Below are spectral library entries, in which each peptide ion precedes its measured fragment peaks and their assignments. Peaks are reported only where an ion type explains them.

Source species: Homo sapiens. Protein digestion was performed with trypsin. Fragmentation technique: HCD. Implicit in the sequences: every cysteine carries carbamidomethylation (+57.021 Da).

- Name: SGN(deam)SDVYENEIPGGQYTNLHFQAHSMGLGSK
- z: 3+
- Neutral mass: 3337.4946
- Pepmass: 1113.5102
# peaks
129.10 5 [y1-H2O]
136.08 14 [imm. Y]
147.11 6 [y1]
244.09 6 [int(EN)]
291.17 8 [y3]
292.13 17 [int(QY)]
318.09 6 [int(N(deam)SD)]
444.14 12 [b5-H2O]
461.28 7 [y5]
462.15 9 [b5]
533.22 5 [a6]
543.20 9 [b6-H2O]
561.21 8 [b6]
679.34 8 [y7]
816.40 7 [y8]
887.44 6 [y9]
988.47 6 [y18²⁺]
1015.48 5 [y10]
1056.51 7 [y20-H2O²⁺]
1057.00 12 [y20-NH3²⁺]
1065.52 100 [y20²⁺]
1079.39 4 [b10-NH3]
1096.41 5 [b10]
1122.06 10 [y21²⁺]
1162.55 7 [y11]
1243.58 6 [y23²⁺]
1299.63 10 [y12]
1389.67 7 [y25²⁺]
1390.16 14 [y25²⁺ 13C]
END
Assignment confidence: 99%

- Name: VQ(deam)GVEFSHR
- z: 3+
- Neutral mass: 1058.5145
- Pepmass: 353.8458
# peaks
102.06 46 [imm. E]
110.07 18 [imm. H]
112.09 13 [imm. R-NH3]
120.08 31 [imm. F]
129.10 90 [int(GV-CO)]
157.10 29 [int(GV)]
158.09 20 [y1-NH3]
175.12 46 [y1]
187.07 20 [int(Q(deam)G)]
201.12 60 [a2]
229.12 26 [b2]
268.13 9 [b3-H2O]
273.64 9 [y4²⁺]
286.14 15 [b3]
312.18 20 [y2]
329.16 40 [y5-H2O²⁺]
338.16 8 [y5²⁺]
399.21 58 [y3]
416.21 13 [y7²⁺]
471.73 16 [y8-H2O²⁺]
546.28 78 [y4]
657.31 21 [y5-H2O]
675.32 100 [y5]
774.39 6 [y6]
831.41 6 [y7]
END
Assignment confidence: 99%

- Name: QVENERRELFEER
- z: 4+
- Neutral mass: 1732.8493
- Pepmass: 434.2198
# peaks
101.07 10 [a1]
102.06 40 [imm. E]
112.09 11 [imm. R-NH3]
120.08 100 [imm. F]
175.12 49 [y1]
304.16 56 [y2]
378.87 23 [y8³⁺]
415.19 13 [y3-H2O]
429.72 89 [parent-H2O⁴⁺]
429.97 49 [parent-NH3⁴⁺]
459.90 35 [y10³⁺]
502.91 93 [y11³⁺]
512.74 15 [b8-NH3²⁺]
535.94 18 [y12³⁺]
580.27 33 [y4]
680.83 12 [y10-NH3²⁺]
693.35 17 [y5]
707.34 10 [b11-NH3²⁺]
END
Assignment confidence: 99%